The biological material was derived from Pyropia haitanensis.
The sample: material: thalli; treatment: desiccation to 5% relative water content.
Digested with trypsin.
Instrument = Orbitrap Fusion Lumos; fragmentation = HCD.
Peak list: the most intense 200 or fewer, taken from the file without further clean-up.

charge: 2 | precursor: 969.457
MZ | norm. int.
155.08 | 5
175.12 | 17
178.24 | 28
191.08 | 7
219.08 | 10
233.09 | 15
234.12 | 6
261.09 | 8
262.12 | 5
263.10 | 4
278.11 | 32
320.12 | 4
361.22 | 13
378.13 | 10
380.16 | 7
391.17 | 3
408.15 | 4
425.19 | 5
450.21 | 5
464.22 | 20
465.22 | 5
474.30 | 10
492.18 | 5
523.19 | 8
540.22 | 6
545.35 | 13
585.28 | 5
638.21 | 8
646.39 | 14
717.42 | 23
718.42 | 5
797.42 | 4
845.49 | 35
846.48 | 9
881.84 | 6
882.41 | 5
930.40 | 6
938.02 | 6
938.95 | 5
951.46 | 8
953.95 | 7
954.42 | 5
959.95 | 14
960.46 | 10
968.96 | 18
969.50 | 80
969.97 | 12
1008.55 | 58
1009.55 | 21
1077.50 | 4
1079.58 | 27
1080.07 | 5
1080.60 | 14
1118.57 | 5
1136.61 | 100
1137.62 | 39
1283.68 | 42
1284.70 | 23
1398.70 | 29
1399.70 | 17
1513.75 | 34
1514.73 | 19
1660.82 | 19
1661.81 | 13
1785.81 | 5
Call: YNFDDFGAYQATALSVR
Probability: 0.99
Molecular formula: C88H124N22O28; Calculated monoisotopic mass: 1936.8955 Da; Share of listed intensity explained: 62%; Backbone bonds with an ion: 14 of 16; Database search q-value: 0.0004; Stretches of unproven order: Y1-N2, S15-V16
Matched peaks:
mz,ion
175.12,y1
234.12,int NF-CO
261.09,b2-NH3
262.12,int NF
263.10,int FD
278.11,b2
320.12,int DFG
361.22,y3
378.13,int FDD
408.15,b3-NH3
425.19,b3
474.30,y4
523.19,b4-NH3
540.22,b4
545.35,y5
638.21,b5-NH3
646.39,y6
717.42,y7
718.42,y7 M+1
845.49,y8
1008.55,y9
1009.55,y9 M+1
1079.58,y10
1136.61,y11
1137.62,y11 M+1
1283.68,y12
1398.70,y13
1399.70,y13 M+1
1513.75,y14
1660.82,y15
1661.81,y15 M+1